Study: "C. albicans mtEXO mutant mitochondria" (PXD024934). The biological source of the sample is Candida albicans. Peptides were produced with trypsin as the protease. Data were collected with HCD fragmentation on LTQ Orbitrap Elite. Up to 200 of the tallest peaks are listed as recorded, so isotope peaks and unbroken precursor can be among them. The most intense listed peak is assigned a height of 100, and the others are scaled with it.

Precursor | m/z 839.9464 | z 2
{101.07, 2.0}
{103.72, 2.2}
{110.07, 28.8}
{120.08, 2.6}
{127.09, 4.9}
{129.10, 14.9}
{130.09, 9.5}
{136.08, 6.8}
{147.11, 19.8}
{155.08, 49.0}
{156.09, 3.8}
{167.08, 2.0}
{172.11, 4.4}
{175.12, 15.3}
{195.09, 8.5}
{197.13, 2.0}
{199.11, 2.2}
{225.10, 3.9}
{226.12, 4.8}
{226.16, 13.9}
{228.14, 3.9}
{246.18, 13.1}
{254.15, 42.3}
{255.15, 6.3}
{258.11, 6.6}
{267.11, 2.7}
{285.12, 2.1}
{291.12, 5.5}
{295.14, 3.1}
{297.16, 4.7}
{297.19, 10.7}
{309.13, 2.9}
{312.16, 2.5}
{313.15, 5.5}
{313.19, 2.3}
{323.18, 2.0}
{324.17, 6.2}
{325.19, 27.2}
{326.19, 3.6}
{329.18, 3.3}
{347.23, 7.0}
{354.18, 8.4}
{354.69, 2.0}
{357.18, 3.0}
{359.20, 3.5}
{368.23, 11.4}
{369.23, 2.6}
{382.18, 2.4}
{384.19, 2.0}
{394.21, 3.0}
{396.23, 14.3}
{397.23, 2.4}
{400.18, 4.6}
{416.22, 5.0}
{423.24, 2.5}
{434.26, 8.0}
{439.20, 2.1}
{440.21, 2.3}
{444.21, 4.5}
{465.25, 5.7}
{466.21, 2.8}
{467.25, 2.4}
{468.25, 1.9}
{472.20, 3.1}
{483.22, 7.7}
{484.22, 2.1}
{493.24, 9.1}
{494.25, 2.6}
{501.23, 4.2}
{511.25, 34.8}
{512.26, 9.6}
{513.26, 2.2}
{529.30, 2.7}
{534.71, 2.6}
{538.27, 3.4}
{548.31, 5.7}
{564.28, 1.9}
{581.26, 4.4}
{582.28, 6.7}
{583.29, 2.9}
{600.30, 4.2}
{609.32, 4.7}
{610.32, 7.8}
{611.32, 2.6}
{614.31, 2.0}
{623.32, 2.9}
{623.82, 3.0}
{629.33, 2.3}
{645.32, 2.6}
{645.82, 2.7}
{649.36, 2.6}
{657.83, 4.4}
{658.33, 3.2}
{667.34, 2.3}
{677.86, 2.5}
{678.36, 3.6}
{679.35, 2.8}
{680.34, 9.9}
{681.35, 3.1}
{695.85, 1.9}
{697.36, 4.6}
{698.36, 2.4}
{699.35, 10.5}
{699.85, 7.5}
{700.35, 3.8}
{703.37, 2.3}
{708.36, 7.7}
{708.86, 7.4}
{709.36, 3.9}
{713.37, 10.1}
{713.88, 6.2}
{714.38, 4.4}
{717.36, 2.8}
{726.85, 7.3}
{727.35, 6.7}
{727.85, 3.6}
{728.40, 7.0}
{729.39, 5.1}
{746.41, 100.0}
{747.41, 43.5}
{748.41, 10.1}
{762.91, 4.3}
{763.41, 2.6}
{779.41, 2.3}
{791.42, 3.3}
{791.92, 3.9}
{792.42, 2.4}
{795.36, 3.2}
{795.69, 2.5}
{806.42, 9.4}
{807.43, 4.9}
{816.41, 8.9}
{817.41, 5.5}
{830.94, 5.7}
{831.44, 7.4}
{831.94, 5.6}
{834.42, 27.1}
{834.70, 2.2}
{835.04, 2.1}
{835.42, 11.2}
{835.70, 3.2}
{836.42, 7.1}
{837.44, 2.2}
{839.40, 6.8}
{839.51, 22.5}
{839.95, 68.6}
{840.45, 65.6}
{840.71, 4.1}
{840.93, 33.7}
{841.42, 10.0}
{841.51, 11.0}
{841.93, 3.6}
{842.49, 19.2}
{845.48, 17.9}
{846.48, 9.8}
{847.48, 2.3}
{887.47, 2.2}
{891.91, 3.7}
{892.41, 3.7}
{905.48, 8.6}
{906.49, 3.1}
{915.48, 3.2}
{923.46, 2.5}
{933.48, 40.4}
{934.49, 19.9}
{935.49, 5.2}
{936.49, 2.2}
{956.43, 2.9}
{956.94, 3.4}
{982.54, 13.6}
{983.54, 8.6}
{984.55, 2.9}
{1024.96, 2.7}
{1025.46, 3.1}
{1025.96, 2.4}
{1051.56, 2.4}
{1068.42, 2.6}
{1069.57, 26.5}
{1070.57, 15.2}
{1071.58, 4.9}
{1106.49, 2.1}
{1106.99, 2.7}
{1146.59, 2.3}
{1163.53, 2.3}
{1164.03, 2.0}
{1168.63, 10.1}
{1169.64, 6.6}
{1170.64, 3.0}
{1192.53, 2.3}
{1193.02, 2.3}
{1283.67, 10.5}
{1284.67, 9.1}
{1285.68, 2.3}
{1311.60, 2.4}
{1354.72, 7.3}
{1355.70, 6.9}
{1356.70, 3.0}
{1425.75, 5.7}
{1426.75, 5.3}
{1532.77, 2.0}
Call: PGVAADVSHVPTNSTVK (prob. 99%)
Theoretical neutral mass: 1677.8686 Da | Precursor error: +5.7 ppm | Share of listed intensity explained: 73% | Bonds covered: 16 of 16 | Protein: Malate dehydrogenase (MDH1-1, Q5AMP4) | Location: 55-71 | Organism: Candida albicans | Specificity: one end was not made by the enzyme
Annotation:
ion	m/z
y7	746.41
prec 2+	839.95
prec 2+ isotope	840.45
b2	155.08
y7 isotope	747.41
b3	254.15
b10	933.48
b6	511.25
imm(H)	110.07
b4	325.19
b9	834.42
y10	1069.57
b10 isotope	934.49
y1	147.11
y8	845.48
y10 isotope	1070.57
y1-H2O	129.10
b5	396.23
a3	226.16
y9	982.54
y2	246.18
a5	368.23
b9 isotope	835.42
a4	297.19
y12	1283.67
y14 2+	713.37
y7 2nd isotope	748.41
y11	1168.63
y8 isotope	846.48
b6 isotope	512.26
y1-NH3	130.09
a9	806.42
b6-H2O	493.24
y12 isotope	1284.67
b9-H2O	816.41
a10	905.48
y9 isotope	983.54
y4	434.26
b7	610.32
b15-H2O 2+	708.36
b15-H2O 2+ isotope	708.86
prec-NH3 2+	831.44
y13	1354.72
b9 2nd isotope	836.42
y3	347.23
y7-H2O	728.40
internal-AAD	258.11
y11 isotope	1169.64
b3 isotope	255.15
y14 2+ isotope	713.88
internal-VSH	324.17
prec-H2O 2+	830.94
y14	1425.75
y5	548.31
prec-NH3 2+ isotope	831.94
internal-PTN	313.15
b9-H2O isotope	817.41
y14 isotope	1426.75
b10 2nd isotope	935.49
a9 isotope	807.43
a2	127.09
y10 2nd isotope	1071.58
b8	697.36
internal-PTNS	400.18
y14 2+ 2nd isotope	714.38
b14-H2O 2+	657.83
y15 2+	762.91
internal-PTNSTV	600.30
internal-PTNST	501.23
b15-H2O 2+ 2nd isotope	709.36
internal-SH	225.10
y16 2+ isotope	791.92
internal-GVA	228.14
b2 isotope	156.09
b4 isotope	326.19
y13 2+ isotope	678.36
y16 2+	791.42
b10-H2O	915.48
b14-H2O 2+ isotope	658.33
internal-PTN-H2O	295.14
a10 isotope	906.49
b13 2+ isotope	623.82
internal-VAAD	357.18
y11 2nd isotope	1170.64
b13 2+	623.32
y9 2nd isotope	984.55
b15 2+	717.36
b8-H2O	679.35
y15 2+ isotope	763.41
a5 isotope	369.23
b6-H2O isotope	494.25
b7 isotope	611.32
y6	649.36
y13 2+	677.86
y8 2+	423.24
b8 isotope	698.36
b5 isotope	397.23
b10 2+	467.25
y16 2+ 2nd isotope	792.42
y10-H2O	1051.56
y8 2nd isotope	847.48
y12 2nd isotope	1285.68
b6 2nd isotope	513.26
internal-PT	199.11
b10 3rd isotope	936.49
internal-DVSH	439.20
b13-H2O 2+	614.31
internal-VP	197.13